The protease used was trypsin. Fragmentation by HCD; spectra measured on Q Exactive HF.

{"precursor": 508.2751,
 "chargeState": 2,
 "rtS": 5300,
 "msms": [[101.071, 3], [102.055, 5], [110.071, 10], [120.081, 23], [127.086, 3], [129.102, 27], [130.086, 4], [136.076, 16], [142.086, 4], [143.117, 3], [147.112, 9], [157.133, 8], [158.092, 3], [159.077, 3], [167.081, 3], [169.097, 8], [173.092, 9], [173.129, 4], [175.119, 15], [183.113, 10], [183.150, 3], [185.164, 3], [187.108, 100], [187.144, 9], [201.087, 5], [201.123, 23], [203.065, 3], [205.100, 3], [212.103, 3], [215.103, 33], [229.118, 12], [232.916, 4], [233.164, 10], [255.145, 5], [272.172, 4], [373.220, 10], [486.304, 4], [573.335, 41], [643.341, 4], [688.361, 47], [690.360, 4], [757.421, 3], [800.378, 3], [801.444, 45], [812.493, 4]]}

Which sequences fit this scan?
  DVLDSLTPR, probability 99%

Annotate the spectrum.
158.092 y1-NH3, 173.129 int SL-CO, 175.119 y1, 183.113 int SL-H2O, 187.108 a2, 201.123 int SL, 203.065 int DS, 215.103 b2, 229.118 int LD, 255.145 y2-NH3, 272.172 y2, 373.220 y3, 486.304 y4, 573.335 y5, 688.361 y6, 801.444 y7

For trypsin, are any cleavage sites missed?
No, none.

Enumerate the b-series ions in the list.
b2.